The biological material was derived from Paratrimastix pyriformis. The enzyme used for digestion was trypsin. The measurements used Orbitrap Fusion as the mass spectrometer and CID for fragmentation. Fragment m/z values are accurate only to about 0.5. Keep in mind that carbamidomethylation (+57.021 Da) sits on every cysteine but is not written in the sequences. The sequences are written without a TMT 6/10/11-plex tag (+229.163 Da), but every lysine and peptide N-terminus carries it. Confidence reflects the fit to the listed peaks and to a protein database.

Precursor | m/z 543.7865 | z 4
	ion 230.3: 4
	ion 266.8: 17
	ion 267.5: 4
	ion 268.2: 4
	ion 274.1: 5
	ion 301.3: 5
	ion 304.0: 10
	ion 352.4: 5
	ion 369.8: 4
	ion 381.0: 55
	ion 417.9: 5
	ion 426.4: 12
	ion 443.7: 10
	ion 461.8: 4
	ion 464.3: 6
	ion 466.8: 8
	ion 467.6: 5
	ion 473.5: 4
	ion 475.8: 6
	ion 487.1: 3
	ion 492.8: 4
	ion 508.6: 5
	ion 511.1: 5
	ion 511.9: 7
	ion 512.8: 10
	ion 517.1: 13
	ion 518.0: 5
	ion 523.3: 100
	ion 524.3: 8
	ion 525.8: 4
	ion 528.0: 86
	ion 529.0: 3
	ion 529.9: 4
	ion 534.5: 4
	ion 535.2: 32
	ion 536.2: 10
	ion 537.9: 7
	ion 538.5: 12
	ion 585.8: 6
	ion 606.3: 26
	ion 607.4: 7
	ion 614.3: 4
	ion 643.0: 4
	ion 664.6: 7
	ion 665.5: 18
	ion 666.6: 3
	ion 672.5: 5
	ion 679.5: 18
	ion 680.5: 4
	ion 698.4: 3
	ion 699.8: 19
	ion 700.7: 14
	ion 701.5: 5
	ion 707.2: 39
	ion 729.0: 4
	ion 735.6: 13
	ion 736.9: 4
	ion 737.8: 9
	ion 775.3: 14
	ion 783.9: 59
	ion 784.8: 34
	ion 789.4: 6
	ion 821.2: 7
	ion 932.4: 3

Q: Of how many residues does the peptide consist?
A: Residues: 17.

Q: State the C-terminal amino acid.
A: Arginine [R].

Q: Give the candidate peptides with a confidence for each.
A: SM(ox)AAPAGGNHTGDVEKR
Probability correct: 99%

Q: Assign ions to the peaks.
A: y2++ (266.8), y4++ (381.0), y6 (932.4), y8++ (585.8), y9++ (643.0), y11++ (699.8), y12++ (735.6), y13++ (783.9), y13+++ (523.3), b2 (464.3), b3 (535.2), b4 (606.3), b13++ (707.2), b3 M+1 (536.2), b4 M+1 (607.4)